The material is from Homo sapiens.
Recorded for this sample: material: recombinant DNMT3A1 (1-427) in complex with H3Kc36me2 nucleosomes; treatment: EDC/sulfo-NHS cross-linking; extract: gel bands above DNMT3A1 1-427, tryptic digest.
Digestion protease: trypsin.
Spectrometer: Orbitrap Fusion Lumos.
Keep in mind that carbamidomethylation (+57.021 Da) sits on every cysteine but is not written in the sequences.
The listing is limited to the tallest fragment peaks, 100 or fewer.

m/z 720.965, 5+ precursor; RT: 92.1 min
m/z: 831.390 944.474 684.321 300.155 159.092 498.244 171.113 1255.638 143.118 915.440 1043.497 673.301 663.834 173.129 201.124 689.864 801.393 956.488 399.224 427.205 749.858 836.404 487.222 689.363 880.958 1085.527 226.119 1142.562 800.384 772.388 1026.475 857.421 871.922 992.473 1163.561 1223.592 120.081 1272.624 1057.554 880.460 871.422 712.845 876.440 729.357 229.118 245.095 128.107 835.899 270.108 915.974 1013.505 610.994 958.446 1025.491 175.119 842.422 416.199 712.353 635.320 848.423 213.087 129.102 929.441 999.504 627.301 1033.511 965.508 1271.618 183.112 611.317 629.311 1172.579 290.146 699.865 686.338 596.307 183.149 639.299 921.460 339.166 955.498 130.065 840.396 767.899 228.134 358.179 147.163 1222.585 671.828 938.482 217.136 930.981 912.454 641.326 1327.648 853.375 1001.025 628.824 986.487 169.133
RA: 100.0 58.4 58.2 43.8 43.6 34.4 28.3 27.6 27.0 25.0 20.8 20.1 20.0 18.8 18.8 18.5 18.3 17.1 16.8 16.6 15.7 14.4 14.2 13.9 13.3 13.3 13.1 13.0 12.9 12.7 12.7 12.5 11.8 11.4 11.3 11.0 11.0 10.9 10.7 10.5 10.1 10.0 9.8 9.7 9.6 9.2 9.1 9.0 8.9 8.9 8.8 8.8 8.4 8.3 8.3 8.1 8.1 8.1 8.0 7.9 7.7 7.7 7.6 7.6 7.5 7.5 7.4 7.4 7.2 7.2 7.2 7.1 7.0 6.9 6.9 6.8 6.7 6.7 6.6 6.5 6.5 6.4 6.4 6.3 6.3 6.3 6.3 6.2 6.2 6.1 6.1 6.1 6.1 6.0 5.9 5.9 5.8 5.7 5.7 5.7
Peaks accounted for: none
Peptide matches: none found
Precursor neutral mass: 3599.789 Da